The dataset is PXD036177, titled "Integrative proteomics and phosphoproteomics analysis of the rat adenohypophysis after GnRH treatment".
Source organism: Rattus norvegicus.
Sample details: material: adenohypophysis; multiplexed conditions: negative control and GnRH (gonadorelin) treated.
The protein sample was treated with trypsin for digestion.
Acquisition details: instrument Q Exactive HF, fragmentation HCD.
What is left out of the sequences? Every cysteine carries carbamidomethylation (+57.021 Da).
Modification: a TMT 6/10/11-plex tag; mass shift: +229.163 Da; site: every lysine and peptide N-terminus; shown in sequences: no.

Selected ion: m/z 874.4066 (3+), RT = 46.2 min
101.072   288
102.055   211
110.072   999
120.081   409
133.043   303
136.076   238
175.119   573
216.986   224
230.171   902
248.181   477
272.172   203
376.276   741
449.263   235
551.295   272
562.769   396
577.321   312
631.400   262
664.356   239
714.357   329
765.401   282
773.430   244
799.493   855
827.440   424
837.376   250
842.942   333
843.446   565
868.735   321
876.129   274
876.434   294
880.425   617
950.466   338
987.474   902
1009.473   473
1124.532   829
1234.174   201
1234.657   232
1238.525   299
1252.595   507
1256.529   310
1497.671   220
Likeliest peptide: EAFSTDECSIQHCLYQFTR
Reliability: 99%
Chemical formula: C110[13C]4H170N29[15N]O37S2
Calculated monoisotopic mass: 2620.1889 Da
Error: +3.5 ppm
Explained intensity: 65%
Bond coverage: 13 of 18
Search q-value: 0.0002
From protein: Ubiquitin carboxyl-terminal hydrolase 16 (Usp16, Q2KJ09)
Location: 626-644
Protein's organism: Rattus norvegicus
Precursor neutral mass: 2620.198 Da
Peaks accounted for: 101.072 imm. Q, 102.055 imm. E, 110.072 imm. H, 120.081 imm. F, 133.043 imm. C(cam), 136.076 imm. Y, 175.119 y1, 230.171 whole tag, 551.295 y4, 562.769 y8^2+, 577.321 b3, 664.356 b4, 714.357 y5, 765.401 b5, 827.440 y6, 868.735 precursor-NH3^3+, 880.425 b6, 987.474 y7, 1009.473 b7, 1124.532 y8, 1238.525 b9-H2O, 1252.595 y9, 1256.529 b9, 1497.671 b11